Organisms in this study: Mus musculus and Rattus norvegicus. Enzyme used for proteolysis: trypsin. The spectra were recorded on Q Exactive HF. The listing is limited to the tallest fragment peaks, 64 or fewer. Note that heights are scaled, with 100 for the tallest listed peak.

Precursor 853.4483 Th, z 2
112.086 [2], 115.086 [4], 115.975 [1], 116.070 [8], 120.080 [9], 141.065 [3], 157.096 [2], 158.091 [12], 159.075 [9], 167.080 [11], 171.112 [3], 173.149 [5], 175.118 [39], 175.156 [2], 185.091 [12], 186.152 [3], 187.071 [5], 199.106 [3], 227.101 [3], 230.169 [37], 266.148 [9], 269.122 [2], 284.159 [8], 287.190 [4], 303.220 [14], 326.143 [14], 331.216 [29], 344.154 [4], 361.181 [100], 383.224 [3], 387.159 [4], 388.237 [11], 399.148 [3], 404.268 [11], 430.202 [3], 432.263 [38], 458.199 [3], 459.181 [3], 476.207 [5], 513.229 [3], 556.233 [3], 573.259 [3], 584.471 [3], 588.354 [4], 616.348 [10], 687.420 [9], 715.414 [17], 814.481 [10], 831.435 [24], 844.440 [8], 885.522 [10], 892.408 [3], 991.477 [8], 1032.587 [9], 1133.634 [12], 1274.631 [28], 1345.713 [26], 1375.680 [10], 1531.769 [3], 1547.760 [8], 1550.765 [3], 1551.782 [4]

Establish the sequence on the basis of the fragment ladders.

Since the precursor at m/z 853.4483 has charge 2+, its neutral mass is 1704.882 Da.

With water plus a proton (19.018) as the starting point, the y ladder from the C-terminus reads:
y1 175.118: +156.100 = R
y? 361.181: +186.063 = a gap that may be W, or A + D, or E + G (this step gives no order)
y? 476.207: +115.026 = D
y? 573.259: +97.052 = P
y? 892.408: +319.149 = a gap that may be R + Y (this step gives no order)
y? 991.477: +99.069 = V
y? 1274.631: +283.154 = a gap (residues unknown)
y? 1375.680: +101.049 = T
The last y ion falls 330.21 short of MH+, which corresponds to T with the terminal +229.16

b-ion ladder, read starting at the N-terminus, from a single proton (1.007):
b1 331.216: +330.209 = T with the terminal +229.16
b2 432.263: +101.047 = T
b4 616.348: +184.085 = a gap that may be P + S (this step gives no order)
b5 715.414: +99.066 = V
b6 814.481: +99.067 = V
b7 885.522: +71.041 = A
b8 1032.587: +147.065 = F
b9 1133.634: +101.047 = T
b11 1345.713: +212.079 = a gap that may be D + P (this step gives no order)
b13 1531.769: +186.056 = a gap that may be A + D, or E + G (this step gives no order)
Between the last b ion and the whole peptide (MH+ - H2O): 156.11 = R

Partial sequence: [TMT6plex]-TT[184.085]VVAFTPD[186.056]R.

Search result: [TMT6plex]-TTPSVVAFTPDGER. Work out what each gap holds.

184.085: PS, 184.085 by calculation
186.056: GE, 186.064 by calculation
The whole peptide comes to 1704.889 Da, against 1704.882 measured.

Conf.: 0.99
Peak identities:
| m/z | ion |
|---|---|
| 112.086 | R-NH3 immonium |
| 120.080 | F immonium |
| 157.096 | int PS-CO |
| 158.091 | y1-NH3 |
| 159.075 | int GE-CO |
| 167.080 | int PS-H2O |
| 171.112 | int VA |
| 175.118 | y1 |
| 185.091 | int PS |
| 187.071 | int GE |
| 199.106 | int TP |
| 230.169 | tag ion |
| 266.148 | int PSV-H2O |
| 284.159 | int PSV |
| 303.220 | a1 |
| 331.216 | b1 |
| 344.154 | y3-NH3 |
| 361.181 | y3 |
| 383.224 | int PSVV |
| 399.148 | int PDGE |
| 404.268 | a2 |
| 432.263 | b2 |
| 458.199 | y4-H2O |
| 459.181 | y4-NH3 |
| 476.207 | y4 |
| 556.233 | y5-NH3 |
| 573.259 | y5 |
| 588.354 | a4 |
| 616.348 | b4 |
| 687.420 | a5 |
| 715.414 | b5 |
| 814.481 | b6 |
| 844.440 | parent-H2O++ |
| 885.522 | b7 |
| 892.408 | y8 |
| 991.477 | y9 |
| 1032.587 | b8 |
| 1133.634 | b9 |
| 1274.631 | y12 |
| 1345.713 | b11 |
| 1375.680 | y13 |
| 1531.769 | b13 |